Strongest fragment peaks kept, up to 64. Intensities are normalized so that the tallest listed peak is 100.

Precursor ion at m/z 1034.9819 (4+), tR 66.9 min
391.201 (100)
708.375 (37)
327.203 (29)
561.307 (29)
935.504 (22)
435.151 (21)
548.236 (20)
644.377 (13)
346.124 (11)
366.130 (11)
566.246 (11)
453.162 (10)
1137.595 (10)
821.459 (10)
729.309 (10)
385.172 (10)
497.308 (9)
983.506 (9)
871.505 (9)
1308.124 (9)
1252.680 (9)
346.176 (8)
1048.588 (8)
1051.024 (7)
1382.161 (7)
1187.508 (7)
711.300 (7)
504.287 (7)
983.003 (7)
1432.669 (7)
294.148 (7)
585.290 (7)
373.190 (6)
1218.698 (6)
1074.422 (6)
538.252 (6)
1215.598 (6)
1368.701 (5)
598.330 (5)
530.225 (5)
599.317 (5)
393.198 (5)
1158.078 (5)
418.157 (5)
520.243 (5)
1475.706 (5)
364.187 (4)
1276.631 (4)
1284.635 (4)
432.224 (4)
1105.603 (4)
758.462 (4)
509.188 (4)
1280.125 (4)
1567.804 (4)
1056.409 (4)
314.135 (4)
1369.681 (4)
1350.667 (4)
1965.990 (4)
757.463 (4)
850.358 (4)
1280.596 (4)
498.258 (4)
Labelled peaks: 391.201 is y3, 708.375 is y6, 327.203 is y3-CH4SO, 561.307 is y5, 935.504 is y8, 435.151 is b4-H2O, 548.236 is b5-H2O, 644.377 is y6-CH4SO, 346.124 is SEE internal, 366.130 is b3, 566.246 is b5, 453.162 is b4, 821.459 is y7, 729.309 is b6, 497.308 is y5-CH4SO, 871.505 is y8-CH4SO, 1308.124 is y23++, 1252.680 is y11, 346.176 is y6-NH3++, 1048.588 is y9, 1051.024 is y18++, 1187.508 is b10, 711.300 is b6-H2O, 504.287 is y4, 294.148 is y2, 373.190 is y3-H2O, 1074.422 is b9, 538.252 is a5, 598.330 is y10++, 1475.706 is y26++, 364.187 is YSL internal, 432.224 is GFIN internal, 509.188 is YSEE internal, 1056.409 is b9-H2O, 757.463 is y7-CH4SO
Peptide: SDYSLYSEELSTFGEDNVYNQKDAEGFINLFGLPM(ox)K
P(correct): 0.99
Alternatives: none found
Formula: C185H270N42O64S
Calculated monoisotopic mass: 4135.8885 Da
Error: +2.4 ppm
Bonds covered: 18 of 35
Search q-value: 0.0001
Source protein: Argininosuccinate synthase (argG, A3DBU1)
Location: 358-393
Protein's organism: Acetivibrio thermocellus
Order not shown by the fragments: S1-Y3, S7-E9, S11-F13, G14-V18, Y19-E25, M35-K36

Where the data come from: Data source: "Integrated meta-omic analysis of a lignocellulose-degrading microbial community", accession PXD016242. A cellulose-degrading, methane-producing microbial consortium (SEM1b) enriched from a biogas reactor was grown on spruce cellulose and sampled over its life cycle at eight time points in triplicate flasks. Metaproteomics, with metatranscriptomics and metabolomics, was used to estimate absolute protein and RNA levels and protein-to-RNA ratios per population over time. Recorded for this sample: organism: SEM1b microbial consortium (Ruminiclostridium thermocellum, Coprothermobacter proteolyticus, Methanothermobacter thermautotrophicus and others); material: cells from culture; medium: spruce cellulose medium; time: 23 h. The peptides result from digestion with trypsin. Instrument: Q Exactive, HCD.